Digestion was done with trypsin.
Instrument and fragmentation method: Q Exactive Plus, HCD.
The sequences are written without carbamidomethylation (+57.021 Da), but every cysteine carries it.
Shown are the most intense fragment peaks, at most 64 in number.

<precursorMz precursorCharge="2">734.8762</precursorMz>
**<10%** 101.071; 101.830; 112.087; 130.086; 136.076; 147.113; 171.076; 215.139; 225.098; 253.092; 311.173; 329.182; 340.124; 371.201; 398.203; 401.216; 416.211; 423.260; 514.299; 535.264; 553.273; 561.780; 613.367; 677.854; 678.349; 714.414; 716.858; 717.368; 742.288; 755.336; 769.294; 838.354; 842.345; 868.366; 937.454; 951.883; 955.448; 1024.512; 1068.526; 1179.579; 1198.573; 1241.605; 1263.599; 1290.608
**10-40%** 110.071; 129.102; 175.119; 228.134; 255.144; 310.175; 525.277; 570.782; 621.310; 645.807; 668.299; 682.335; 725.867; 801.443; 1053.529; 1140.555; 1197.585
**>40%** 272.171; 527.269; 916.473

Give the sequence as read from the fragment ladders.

In neutral form, the 2+ precursor at m/z 734.8762 has a mass of 1467.738 Da.

y series, C-terminal residue first, counted from water plus a proton (19.018):
y1 175.119: +156.101 = R
y2 272.171: +97.052 = P
y3 401.216: +129.045 = E
y4 514.299: +113.083 = L/I
y5 613.367: +99.068 = V
y6 714.414: +101.047 = T
y7 801.443: +87.029 = S
y8 916.473: +115.030 = D
y9 1053.529: +137.056 = H
y10 1140.555: +87.026 = S
y11 1241.605: +101.050 = T
From the last y ion up to MH+: 227.14 = tentatively A + R, or L/I + N, or Q + V, order unknown

b ions read from the N-terminal end; the starting point is a proton (1.007):
b ion 228.134: +227.127 = tentatively A + R, or L/I + N, or Q + V, order unknown
b ion 329.182: +101.048 = T
b ion 416.211: +87.029 = S
b ion 553.273: +137.062 = H
b ion 668.299: +115.026 = D
b ion 755.336: +87.037 = S
b ion 955.448: +200.112 = tentatively L/I + S, or T + V, order unknown
b ion 1068.526: +113.078 = L/I
b ion 1197.585: +129.059 = E
Last b ion to whole peptide (MH+, less water): 253.15 = tentatively P + R, order unknown

Reading, N- to C-terminus: {227.127}TSHDSTVLEPR (unresolved stretches are given as masses). Read L as L or I.

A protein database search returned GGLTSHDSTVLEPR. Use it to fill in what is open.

GGL weighs 227.127, for the gap of 227.127.
Calculated mass 1467.732 Da; observed 1467.738 Da.

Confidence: 99%
Ions assigned:
110.07  Imm-H
112.09  Imm-R-NH3
175.12  y1
215.14  internal-LT
225.10  internal-SH
228.13  b3
253.09  internal-HD
255.14  y2-NH3
272.17  y2
311.17  b4-H2O
329.18  b4
340.12  internal-SHD
398.20  b5-H2O
401.22  y3
416.21  b5
514.30  y4
525.28  a6
527.27  y9++
535.26  b6-H2O
553.27  b6
561.78  y10-H2O++
570.78  y10++
613.37  y5
621.31  y11++
668.30  b7
677.85  y12++
678.35  y12++ iso1
714.41  y6
725.87  p-H2O++
755.34  b8
801.44  y7
916.47  y8
955.45  b10
1053.53  y9
1068.53  b11
1140.56  y10
1197.59  b12
1241.61  y11